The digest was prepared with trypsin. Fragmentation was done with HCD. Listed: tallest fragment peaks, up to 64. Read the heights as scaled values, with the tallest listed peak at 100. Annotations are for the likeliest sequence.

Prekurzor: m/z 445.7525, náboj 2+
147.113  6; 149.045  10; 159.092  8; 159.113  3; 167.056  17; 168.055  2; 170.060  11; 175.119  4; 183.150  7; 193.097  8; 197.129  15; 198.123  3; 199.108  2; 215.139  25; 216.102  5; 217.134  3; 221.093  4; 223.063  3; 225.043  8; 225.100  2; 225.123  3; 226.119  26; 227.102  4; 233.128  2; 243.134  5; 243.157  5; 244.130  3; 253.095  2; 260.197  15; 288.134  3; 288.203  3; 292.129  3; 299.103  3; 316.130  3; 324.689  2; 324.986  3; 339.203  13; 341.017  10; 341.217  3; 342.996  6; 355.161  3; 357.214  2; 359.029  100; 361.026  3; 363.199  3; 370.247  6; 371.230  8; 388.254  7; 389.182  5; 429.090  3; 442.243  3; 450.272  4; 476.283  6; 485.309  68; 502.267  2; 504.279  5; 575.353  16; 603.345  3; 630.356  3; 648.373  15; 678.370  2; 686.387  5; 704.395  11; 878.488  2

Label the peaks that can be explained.
147.113 → y1
215.139 → a2
225.123 → b2-H2O
243.134 → b2
243.157 → y4 2+
260.197 → y2
324.689 → y5 2+
339.203 → int PQL
370.247 → y3-H2O
371.230 → y3-NH3
388.254 → y3
389.182 → int YPQ
485.309 → y4
502.267 → int LYPQ
648.373 → y5

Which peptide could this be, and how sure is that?
ELYPQLK
Conf.: near certain, 99%